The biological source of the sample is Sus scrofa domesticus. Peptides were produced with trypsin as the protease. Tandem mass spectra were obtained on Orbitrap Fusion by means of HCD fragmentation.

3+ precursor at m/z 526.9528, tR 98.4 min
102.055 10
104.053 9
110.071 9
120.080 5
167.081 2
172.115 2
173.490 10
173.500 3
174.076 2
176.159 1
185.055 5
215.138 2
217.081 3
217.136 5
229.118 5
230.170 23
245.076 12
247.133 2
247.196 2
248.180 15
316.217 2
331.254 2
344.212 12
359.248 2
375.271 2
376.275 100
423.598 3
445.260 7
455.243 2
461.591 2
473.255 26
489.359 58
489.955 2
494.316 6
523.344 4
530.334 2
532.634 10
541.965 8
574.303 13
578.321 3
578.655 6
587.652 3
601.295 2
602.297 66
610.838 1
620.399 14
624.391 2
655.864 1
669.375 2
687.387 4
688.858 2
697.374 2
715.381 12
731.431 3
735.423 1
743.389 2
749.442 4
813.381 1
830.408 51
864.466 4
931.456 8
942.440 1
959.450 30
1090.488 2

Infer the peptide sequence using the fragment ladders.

Neutral precursor mass: 1577.837 Da, from m/z 526.9528 at charge 3+.

Stepping through the y ions from the C-terminus, beginning from water plus a proton (19.018):
y1 376.275: +357.257 = K(+229.16)
y2 489.359: +113.084 = L/I
y3 620.399: +131.040 = M
y4 749.442: +129.043 = E
y5 864.466: +115.024 = D
Mass difference, last y ion to MH+: 714.38 = residues left unassigned

b ions read from the N-terminal end; the starting point is a proton (1.007):
b1 344.212: +343.205 = N with the terminal +229.16
b2 473.255: +129.043 = E
b3 602.297: +129.042 = E
b4 715.381: +113.084 = L/I
b5 830.408: +115.027 = D
b6 959.450: +129.042 = E
b7 1090.488: +131.038 = M
From the final b ion to the whole peptide (MH+ minus water): 470.35 = a gap that may be K(+229.16) + L/I (this step gives no order)

So the match is (+229.16)-NEEIDEMIK(+229.16), and its mass works out to 1577.838 Da. Telling L from I takes more than these masses.

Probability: 99%
Labelled peaks: imm(E) (102.055), imm(M) (104.053), int DE-CO (217.081), int ID (229.118), tag ion (230.170), int DE (245.076), a1 (316.217), b1 (344.212), y1-NH3 (359.248), y1 (376.275), a2 (445.260), b2-H2O (455.243), b2 (473.255), y2 (489.359), a3 (574.303), b3 (602.297), y3 (620.399), a4 (687.387), b4-H2O (697.374), b4 (715.381), y4-H2O (731.431), y4 (749.442), b5-NH3 (813.381), b5 (830.408), y5 (864.466), a6 (931.456), b6 (959.450), b7 (1090.488)